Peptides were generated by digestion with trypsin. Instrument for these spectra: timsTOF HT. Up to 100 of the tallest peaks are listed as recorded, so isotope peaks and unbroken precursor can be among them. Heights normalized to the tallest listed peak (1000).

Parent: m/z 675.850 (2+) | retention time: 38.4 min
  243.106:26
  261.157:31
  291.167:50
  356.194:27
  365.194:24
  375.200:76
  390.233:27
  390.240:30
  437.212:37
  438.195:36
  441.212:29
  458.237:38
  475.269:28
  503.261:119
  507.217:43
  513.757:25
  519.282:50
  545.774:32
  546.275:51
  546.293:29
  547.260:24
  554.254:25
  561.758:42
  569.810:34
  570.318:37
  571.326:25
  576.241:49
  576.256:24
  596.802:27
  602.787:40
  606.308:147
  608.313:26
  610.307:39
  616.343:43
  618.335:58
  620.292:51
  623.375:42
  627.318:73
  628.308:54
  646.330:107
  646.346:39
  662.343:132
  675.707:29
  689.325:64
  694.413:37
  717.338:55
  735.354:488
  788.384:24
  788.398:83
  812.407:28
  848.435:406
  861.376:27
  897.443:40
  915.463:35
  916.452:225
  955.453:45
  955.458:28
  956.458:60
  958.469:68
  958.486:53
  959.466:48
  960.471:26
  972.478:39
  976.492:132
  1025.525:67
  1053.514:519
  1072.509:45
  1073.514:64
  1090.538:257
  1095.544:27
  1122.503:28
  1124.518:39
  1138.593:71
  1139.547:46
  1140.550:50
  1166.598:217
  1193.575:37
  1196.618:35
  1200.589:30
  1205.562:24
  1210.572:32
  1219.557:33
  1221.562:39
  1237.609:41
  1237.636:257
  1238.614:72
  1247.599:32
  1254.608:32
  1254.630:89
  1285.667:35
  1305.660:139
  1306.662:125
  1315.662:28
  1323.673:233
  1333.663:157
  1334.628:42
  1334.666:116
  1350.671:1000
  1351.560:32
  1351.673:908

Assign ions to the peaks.
291.17 is y3 | 390.23 is y4 | 519.28 is y5 | 606.31 is y6 | 735.35 is y7 | 848.44 is y8 | 976.49 is y9 | 1090.54 is y10 | 545.77 is y10++ | 1237.61 is y11 | 261.16 is b2 | 375.20 is b3 | 503.26 is b4 | 616.34 is b5 | 717.34 is y7-H2O | 958.49 is y9-H2O | 1072.51 is y10-H2O | 1073.51 is y10-NH3 | 610.31 is y11-H2O++ | 475.27 is a4 | 356.19 is internal-NQI

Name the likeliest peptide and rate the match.
  LFNQIESEVSGK - 0.99

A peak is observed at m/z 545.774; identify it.
What appears at m/z 545.774 is y10++, namely the last 10 residues (NQIESEVSGK), charge 2+.

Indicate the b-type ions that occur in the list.
b2, b3, b4 and b5.

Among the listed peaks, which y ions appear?
y3, y4, y5, y6, y7, y8, y9, y10 and y11.